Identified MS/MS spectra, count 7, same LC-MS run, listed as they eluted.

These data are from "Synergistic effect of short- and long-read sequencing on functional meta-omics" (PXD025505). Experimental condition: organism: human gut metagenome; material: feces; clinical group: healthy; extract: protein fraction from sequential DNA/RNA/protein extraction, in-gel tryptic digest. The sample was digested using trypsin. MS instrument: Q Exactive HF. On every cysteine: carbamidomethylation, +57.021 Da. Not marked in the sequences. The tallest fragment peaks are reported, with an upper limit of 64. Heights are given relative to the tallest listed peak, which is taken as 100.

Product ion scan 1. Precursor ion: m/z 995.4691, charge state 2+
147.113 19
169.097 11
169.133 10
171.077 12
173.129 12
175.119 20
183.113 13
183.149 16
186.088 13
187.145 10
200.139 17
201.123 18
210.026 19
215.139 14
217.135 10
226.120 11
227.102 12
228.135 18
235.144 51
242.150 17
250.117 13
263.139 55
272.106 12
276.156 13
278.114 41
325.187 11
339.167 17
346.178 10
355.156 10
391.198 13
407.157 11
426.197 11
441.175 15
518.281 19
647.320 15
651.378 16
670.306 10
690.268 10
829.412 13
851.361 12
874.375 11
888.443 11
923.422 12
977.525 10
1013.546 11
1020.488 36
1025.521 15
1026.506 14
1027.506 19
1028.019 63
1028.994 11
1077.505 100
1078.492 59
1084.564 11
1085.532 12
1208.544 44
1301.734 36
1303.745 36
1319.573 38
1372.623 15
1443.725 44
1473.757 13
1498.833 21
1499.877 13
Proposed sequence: VYYNLQMGPEFEEIEK via the M+1 peak (probable) or VYYN(deam)LQMGPEFEEIEK (outside chance)
A deamidated peptide is hard to tell from a heavier isotope of the unmodified one.
Peak identities for the leading candidate:
y9+	1077.505
b2+	263.139
a2+	235.144
y10+	1208.544
y11-NH3+	1319.573
y8+	1020.488
y1+	147.113
y4+	518.281
internal-YYN	441.175
y5+	647.320
y2+	276.156
internal-YNL	391.198
y7+	923.422
b3+	426.197

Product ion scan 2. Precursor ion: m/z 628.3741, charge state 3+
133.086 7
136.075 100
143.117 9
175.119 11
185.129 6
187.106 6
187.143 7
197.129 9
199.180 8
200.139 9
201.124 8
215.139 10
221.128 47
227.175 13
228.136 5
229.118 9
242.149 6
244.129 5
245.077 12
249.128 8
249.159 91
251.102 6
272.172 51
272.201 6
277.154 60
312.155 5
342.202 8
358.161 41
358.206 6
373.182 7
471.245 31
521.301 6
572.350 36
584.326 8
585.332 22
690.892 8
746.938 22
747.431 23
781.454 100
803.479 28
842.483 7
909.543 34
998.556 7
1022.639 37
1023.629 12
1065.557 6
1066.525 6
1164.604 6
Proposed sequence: LYILDEIIKPVIAEPR via the M+1 peak (secure)
Peak identities:
Imm-Y	136.075
y7+	781.454
a2+	249.159
b2+	277.154
y2+	272.172
internal-LDE	358.161
y9+	1022.639
y8+	909.543
internal-ILDE	471.245
y14++	803.479
y5+	585.332
y13++	746.938
internal-IL	227.175
internal-DE	245.077
y1+	175.119
internal-LD	229.118
internal-PV	197.129
internal-LD-CO	201.124
internal-IL-CO	199.180
internal-ILD	342.202
internal-IA	185.129

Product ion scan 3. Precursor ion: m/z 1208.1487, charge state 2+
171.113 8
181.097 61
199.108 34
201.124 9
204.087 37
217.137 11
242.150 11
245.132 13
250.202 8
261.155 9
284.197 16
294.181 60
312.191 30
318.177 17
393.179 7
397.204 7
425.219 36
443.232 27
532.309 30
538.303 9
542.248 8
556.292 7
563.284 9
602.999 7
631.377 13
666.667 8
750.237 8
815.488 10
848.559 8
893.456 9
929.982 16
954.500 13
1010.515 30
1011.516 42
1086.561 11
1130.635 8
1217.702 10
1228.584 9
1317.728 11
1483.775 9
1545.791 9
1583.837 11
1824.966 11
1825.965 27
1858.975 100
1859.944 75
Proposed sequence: MIPTVPDTVETSSNLAIITIGGGK via the M+1 peak (probable)
Peak identities:
b4-H2O+	425.219
y6+	532.309
b4+	443.232
y4+	318.177
b9+	954.500
b2+	245.132
a2+	217.137
y3+	261.155

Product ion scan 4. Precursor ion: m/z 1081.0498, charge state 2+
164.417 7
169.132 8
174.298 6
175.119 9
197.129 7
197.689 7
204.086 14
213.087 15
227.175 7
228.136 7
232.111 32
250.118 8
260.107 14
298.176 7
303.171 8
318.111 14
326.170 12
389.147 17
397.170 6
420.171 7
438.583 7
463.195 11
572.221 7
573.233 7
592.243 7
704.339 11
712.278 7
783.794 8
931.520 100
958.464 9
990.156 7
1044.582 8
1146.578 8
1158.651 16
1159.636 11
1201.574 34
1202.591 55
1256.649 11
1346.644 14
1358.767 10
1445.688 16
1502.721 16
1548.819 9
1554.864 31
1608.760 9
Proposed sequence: CVEGCPVSINIPGFIEQIK via the M+1 peak (probable)
Peak identities:
y8+	931.520
a2+	232.111
y14+	1554.864
b3+	389.147
y10+	1158.651
b2+	260.107
y12+	1358.767

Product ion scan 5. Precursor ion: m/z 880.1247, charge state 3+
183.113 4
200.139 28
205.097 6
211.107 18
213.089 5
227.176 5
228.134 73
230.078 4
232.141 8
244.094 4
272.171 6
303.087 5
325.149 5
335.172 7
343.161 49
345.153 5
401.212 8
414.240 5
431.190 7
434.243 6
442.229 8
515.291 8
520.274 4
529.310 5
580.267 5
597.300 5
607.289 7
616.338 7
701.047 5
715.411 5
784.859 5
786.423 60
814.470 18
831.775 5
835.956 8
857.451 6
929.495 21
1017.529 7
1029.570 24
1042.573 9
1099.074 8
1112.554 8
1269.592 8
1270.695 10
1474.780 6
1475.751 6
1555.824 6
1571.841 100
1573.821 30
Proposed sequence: NLDVYGTGFVPGFEVLDVVSKPER via the M+1 peak (secure)
Peak identities:
y14+	1571.841
b2+	228.134
y14++	786.423
b3+	343.161
a2+	200.139
y8+	929.495
b2-NH3+	211.107
y7+	814.470
y11+	1270.695
y9+	1042.573
b4+	442.229
y3+	401.212
y15++	835.956
internal-PGFE	431.190
y5+	616.338
internal-GF	205.097
y13+	1474.780
b3-H2O+	325.149
y6+	715.411
y4+	529.310

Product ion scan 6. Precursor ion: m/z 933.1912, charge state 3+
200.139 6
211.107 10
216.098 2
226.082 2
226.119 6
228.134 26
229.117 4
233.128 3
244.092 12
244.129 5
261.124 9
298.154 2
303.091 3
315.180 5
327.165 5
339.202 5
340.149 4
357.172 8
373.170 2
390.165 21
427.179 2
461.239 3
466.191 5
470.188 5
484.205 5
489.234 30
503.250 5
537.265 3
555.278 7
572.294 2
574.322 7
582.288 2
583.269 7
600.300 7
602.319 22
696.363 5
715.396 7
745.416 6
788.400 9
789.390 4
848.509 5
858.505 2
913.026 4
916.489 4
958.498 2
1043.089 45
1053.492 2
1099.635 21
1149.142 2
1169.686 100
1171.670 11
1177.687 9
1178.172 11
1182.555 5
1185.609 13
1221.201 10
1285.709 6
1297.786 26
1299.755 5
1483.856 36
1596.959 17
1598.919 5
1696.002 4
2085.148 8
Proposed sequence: LNESGKLPFEVVWKPTLITNELIR via the M+1 peak (probable)
Peak identities:
y10+	1169.686
y12+	1483.856
b2+	228.134
y11+	1297.786
b2-NH3+	211.107
b3+	357.172
y6+	745.416
a2+	200.139
b5-NH3+	484.205
b3-NH3+	340.149
b4-NH3+	427.179
y7+	858.505

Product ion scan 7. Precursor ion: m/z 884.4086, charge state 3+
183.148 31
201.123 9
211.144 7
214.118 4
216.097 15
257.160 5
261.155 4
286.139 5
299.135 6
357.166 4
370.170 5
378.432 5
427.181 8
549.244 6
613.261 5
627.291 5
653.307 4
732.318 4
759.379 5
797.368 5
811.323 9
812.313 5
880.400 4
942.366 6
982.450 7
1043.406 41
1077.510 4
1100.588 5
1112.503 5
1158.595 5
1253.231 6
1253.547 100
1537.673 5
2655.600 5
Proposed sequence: NTTAPAEEWIAGGVPITMMMNMER via the M+1 peak (probable)
Peak identities:
y10+	1253.547
y8+	1043.406
internal-PI-CO	183.148
b2+	216.097
y6+	811.323
internal-PAEE	427.181
internal-PI	211.144
b3-H2O+	299.135
y7+	942.366
y4+	549.244
internal-PAEEW	613.261
b4-H2O+	370.170
internal-GGV	214.118